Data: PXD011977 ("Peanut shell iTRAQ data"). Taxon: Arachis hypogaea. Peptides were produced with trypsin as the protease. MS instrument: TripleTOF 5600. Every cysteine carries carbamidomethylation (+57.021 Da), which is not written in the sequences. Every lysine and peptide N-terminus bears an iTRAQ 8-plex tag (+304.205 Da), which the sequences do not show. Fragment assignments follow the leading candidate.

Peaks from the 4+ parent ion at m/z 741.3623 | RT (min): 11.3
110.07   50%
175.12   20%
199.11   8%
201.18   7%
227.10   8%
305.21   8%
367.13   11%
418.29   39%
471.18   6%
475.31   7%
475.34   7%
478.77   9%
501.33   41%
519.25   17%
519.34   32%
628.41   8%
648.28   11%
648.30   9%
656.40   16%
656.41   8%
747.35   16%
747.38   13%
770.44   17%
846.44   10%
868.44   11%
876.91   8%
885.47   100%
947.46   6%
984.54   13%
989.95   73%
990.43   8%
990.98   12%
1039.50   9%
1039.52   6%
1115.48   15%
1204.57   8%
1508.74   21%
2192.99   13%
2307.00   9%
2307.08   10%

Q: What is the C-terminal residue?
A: That is arginine (R).

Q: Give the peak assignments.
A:
ion	m/z
immonium H	110.07
y1	175.12
int PE-CO	199.11
int PE	227.10
cleaved tag	305.21
int HND	367.13
b1	418.29
b2-H2O	501.33
y4	519.25
b2	519.34
a3	628.41
y5	648.30
b3	656.40
y6	747.35
b4	770.44
y7	846.44
b5-NH3	868.44
y15++	876.91
b5	885.47
b6	984.54
y17++	989.95
y18++	1039.50
y13	1508.74
y19	2192.99
y20	2307.08

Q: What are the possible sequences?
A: LTHNDVPEEDRYGNATVVENTER
Match confidence: almost certain

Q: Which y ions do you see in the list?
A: y1, y4, y5, y6, y7, y13, y15, y17, y18, y19 and y20.

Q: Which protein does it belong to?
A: Activator of Hsp90 ATPase AHSA1-like N-terminal domain-containing protein (Ahy_B06g080137, A0A444YH54), residues 319 to 341; number of other genes with the same peptide: 1.